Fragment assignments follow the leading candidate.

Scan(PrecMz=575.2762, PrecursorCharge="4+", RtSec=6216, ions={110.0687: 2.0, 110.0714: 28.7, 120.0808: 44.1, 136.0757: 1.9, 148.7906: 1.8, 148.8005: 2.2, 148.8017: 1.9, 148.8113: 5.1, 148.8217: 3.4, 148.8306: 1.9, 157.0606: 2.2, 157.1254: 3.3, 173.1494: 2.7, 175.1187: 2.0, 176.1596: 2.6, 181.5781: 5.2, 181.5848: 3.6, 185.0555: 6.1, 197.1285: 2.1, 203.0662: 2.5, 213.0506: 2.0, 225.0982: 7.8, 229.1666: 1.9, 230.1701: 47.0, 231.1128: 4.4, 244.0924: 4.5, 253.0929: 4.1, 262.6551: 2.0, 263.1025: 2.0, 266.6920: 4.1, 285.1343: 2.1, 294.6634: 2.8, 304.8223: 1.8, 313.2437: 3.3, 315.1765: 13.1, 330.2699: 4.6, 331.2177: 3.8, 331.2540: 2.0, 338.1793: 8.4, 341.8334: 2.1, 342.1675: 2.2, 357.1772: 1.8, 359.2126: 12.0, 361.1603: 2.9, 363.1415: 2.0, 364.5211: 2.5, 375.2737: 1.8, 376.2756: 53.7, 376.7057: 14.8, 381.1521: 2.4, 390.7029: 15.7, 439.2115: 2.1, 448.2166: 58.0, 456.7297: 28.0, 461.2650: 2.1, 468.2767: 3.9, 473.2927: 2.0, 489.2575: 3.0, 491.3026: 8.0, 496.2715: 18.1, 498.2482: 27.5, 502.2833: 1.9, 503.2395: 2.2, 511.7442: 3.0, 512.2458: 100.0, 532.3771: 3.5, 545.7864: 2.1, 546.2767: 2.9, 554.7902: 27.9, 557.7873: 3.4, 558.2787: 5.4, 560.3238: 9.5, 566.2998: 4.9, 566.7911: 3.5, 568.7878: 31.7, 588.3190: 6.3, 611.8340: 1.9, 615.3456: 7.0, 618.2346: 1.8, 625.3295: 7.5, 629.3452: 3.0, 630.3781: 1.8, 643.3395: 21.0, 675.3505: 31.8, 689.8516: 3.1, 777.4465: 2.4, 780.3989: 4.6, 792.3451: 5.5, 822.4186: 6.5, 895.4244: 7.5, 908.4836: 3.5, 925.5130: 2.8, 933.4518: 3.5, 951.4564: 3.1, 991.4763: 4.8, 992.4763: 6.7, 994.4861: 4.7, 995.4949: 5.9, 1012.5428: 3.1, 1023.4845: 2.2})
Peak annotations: {"376.2756": "y1", "491.3026": "y2", "359.2126": "b1", "496.2715": "b2", "643.3395": "b3", "780.3989": "b4", "390.7029": "b4++", "895.4244": "b5", "448.2166": "b5++", "1023.4845": "b6", "512.2458": "b6++", "341.8334": "b6+++", "568.7878": "b7++", "625.3295": "b8++", "689.8516": "b9++", "473.2927": "y2-H2O", "560.3238": "y3-H3PO4", "675.3505": "y4-H3PO4", "338.1793": "y4-H3PO4++", "822.4186": "y5-H3PO4", "951.4564": "y6-H3PO4", "439.2115": "b5-H2O++", "503.2395": "b6-H2O++", "331.2177": "a1", "468.2767": "a2", "615.3456": "a3", "995.4949": "a6", "225.0982": "HD-CO internal", "244.0924": "DQ internal", "253.0929": "HD internal", "263.1025": "FD internal", "285.1343": "HF internal", "357.1772": "DQI internal", "381.1521": "HDQ internal", "110.0714": "imm H", "120.0808": "imm F", "230.1701": "whole tag", "342.1675": "b6+++ isotope"}
Sequences that fit:
1. (tmt)-EHFHDQIIEFDS(ph)DK(tmt) | confident
Mods: a TMT 6/10/11-plex tag on the N-terminus, phosphorylation on S12 and a TMT 6/10/11-plex tag on K14 | Formula: C94[13C]8H151N22[15N]2O34P | Calculated monoisotopic mass: 2297.0771 Da | Precursor mass error: -0.6 ppm | Explained intensity: 67% | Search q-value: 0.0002 | From protein: Bromodomain protein, putative (PF3D7_1234100, Q8I581) | Order not fixed by the main ion series: F10-S12

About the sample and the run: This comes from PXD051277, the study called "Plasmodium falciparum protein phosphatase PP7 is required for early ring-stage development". organism=Plasmodium falciparum 3D7. Recorded for this sample: strain: 3D7 DiCre PP7-HA:loxP; material: schizonts (saponin-lysed parasite pellet); medium: RPMI 1640 with Albumax II in human erythrocytes; extract: SMOAC phosphopeptide enrichment, basic reversed-phase fractionation; tmt channels: vehicle (DMSO) vs rapamycin-induced PP7 disruption, 5 each; fraction: fraction 4. Digest: trypsin. Data were collected with HCD fragmentation on Orbitrap Eclipse.